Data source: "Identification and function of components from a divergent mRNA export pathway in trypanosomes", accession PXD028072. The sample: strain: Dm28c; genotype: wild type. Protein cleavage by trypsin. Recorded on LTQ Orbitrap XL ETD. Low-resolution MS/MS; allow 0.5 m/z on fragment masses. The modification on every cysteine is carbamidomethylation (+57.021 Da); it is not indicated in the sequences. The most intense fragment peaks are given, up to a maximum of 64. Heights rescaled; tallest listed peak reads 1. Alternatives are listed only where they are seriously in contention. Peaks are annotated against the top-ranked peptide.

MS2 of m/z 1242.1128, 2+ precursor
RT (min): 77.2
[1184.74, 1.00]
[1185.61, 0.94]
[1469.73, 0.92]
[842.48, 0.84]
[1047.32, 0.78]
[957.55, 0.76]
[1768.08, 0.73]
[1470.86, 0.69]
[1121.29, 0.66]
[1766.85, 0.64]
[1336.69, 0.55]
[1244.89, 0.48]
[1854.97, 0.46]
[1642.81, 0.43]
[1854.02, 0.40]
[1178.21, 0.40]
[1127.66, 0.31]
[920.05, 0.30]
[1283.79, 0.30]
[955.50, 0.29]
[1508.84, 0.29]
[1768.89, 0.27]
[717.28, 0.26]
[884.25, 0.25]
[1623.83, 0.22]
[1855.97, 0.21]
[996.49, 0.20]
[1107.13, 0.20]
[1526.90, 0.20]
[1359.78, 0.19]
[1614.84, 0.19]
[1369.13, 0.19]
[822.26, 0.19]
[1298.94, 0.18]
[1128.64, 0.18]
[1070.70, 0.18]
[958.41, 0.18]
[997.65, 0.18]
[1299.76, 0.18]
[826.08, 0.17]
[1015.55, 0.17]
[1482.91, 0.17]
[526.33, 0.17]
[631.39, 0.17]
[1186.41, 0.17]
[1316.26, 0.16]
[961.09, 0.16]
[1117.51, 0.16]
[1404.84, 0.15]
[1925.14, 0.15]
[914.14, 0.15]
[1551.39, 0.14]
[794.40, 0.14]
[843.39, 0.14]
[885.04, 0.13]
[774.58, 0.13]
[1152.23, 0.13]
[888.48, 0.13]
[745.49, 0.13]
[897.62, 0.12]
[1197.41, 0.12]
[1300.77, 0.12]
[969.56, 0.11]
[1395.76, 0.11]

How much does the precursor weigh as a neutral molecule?
Result 2482.211 Da; calc: (m/z − 1.00728) × 2.

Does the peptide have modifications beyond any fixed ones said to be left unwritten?
Yes. Modification entry: acetylation on the N-terminus.

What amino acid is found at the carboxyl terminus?
It is lysine (K).

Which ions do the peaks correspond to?
631.39: y5; 745.49: y6; 842.48: y7; 957.55: y8; 1070.70: y9; 1127.66: y10; 1184.74: y11; 1283.79: y12; 1469.73: y13; 1766.85: y16; 1854.02: y17; 1925.14: y18; 1047.32: y20^2; 717.28: b7; 1526.90: b15; 996.49: b10-H2O; 1395.76: b14-H2O; 1508.84: b15-H2O; 1623.83: b16-H2O; 884.25: y16^2 or b9-NH3; 843.39: y7 13C; 958.41: y8 13C; 1128.64: y10 13C; 1185.61: y11 13C; 1470.86: y13 13C; 1854.97: y17 13C

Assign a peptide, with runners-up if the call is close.
[+42.0106]-SNFPAASPSIWVGGLDPNLNEQK
Confidence in the match: 99%

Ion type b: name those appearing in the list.
b7 and b15.